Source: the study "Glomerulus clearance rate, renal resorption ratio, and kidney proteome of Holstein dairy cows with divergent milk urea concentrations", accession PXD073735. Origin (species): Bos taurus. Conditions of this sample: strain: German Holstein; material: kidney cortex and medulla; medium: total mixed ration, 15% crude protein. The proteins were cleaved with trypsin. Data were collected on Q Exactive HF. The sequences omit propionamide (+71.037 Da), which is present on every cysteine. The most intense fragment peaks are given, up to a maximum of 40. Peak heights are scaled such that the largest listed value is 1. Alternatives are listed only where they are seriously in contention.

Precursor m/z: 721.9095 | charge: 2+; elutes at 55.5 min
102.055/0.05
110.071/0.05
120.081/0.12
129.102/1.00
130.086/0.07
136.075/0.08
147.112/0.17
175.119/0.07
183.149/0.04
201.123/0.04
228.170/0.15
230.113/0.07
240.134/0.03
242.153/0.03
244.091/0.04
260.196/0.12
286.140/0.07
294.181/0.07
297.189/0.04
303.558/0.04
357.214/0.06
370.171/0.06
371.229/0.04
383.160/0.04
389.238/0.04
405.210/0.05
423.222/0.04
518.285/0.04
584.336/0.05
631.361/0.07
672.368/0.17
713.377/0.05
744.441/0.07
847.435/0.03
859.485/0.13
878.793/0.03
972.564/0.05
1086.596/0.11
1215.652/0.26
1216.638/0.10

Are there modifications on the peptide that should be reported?
None.

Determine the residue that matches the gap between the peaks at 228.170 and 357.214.
The residue matching the gap of 129.044 is glutamate (E), residue mass 129.043.

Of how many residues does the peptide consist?
Its length is 12 residues.

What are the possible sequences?
VKENIDILEELK [99%]

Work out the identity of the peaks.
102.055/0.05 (E immonium)
110.071/0.05 (unknown)
120.081/0.12 (unknown)
129.102/1.00 (y1-H2O)
130.086/0.07 (y1-NH3)
136.075/0.08 (unknown)
147.112/0.17 (y1)
175.119/0.07 (unknown)
183.149/0.04 (unknown)
201.123/0.04 (unknown)
228.170/0.15 (b2)
230.113/0.07 (unknown)
240.134/0.03 (unknown)
242.153/0.03 (unknown)
244.091/0.04 (int EN)
260.196/0.12 (y2)
286.140/0.07 (unknown)
294.181/0.07 (unknown)
297.189/0.04 (unknown)
303.558/0.04 (unknown)
357.214/0.06 (b3)
370.171/0.06 (unknown)
371.229/0.04 (y3-H2O)
383.160/0.04 (unknown)
389.238/0.04 (y3)
405.210/0.05 (unknown)
423.222/0.04 (unknown)
518.285/0.04 (y4)
584.336/0.05 (b5)
631.361/0.07 (y5)
672.368/0.17 (y11++)
713.377/0.05 (unknown)
744.441/0.07 (y6)
847.435/0.03 (unknown)
859.485/0.13 (y7)
878.793/0.03 (unknown)
972.564/0.05 (y8)
1086.596/0.11 (y9)
1215.652/0.26 (y10)
1216.638/0.10 (unknown)

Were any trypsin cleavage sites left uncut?
It contains 1, located after K2.

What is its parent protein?
4-hydroxyphenylpyruvate dioxygenase (HPD, Q5EA20), residues 310 to 321.

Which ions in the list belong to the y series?
y1, y2, y3, y4, y5, y6, y7, y8, y9, y10 and y11.